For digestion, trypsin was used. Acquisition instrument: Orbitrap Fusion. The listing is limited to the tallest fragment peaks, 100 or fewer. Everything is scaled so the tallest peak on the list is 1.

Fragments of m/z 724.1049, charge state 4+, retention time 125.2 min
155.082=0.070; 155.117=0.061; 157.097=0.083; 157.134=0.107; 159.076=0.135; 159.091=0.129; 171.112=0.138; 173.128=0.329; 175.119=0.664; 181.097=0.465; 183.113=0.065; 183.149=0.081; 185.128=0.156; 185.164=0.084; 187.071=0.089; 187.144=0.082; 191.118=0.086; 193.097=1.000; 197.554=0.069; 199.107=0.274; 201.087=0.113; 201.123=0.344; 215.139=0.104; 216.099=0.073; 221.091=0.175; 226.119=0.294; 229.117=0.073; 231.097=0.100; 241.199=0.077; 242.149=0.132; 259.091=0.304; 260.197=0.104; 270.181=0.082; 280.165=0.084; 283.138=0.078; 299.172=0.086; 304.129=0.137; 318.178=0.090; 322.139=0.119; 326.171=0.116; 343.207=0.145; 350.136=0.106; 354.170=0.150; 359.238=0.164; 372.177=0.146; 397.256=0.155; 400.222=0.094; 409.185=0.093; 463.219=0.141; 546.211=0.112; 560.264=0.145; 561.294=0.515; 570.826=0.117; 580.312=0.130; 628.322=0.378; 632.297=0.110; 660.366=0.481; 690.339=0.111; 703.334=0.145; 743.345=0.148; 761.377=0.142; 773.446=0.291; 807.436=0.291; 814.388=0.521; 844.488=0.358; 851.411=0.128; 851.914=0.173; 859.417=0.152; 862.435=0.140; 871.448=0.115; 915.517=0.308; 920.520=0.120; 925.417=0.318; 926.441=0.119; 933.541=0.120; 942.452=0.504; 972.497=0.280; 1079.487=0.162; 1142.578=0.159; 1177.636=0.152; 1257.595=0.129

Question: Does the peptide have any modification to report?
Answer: Yep: carbamidomethylation on C21.

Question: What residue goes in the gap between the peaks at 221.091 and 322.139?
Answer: The spacing comes out at 101.048. That corresponds to threonine (T), residue mass 101.048.

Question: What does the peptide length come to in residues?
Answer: The peptide is 25 residues long.

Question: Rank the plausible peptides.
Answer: GYTVYNHMLLPTVFDSLQADC[+57.0215]AHLK
Est. probability: 0.99

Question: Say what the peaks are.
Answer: 193.097 = a2; 814.388 = y7; 942.452 = y8; 628.322 = y5; 925.417 = y8-NH3; 221.091 = b2; 851.914 = y15++ iso1; 1079.487 = b9; 1142.578 = y10; 397.256 = y3; 743.345 = y6; 372.177 = y6++; 463.219 = y8-NH3++; 304.129 = b3-H2O; 1257.595 = y11; 851.411 = y15++; 322.139 = b3; 546.211 = internal-YNHM; 350.136 = internal-FDS; 260.197 = y2; 409.185 = b7-H2O++
Looks chimeric with: EEIVEDLAAGPQAALVSDLAR/3 at m/z 723.05, with 175.119 = y1; 259.091 = b2; 359.238 = y3; 561.294 = y5; 660.366 = y6; 773.446 = y7; 844.488 = y8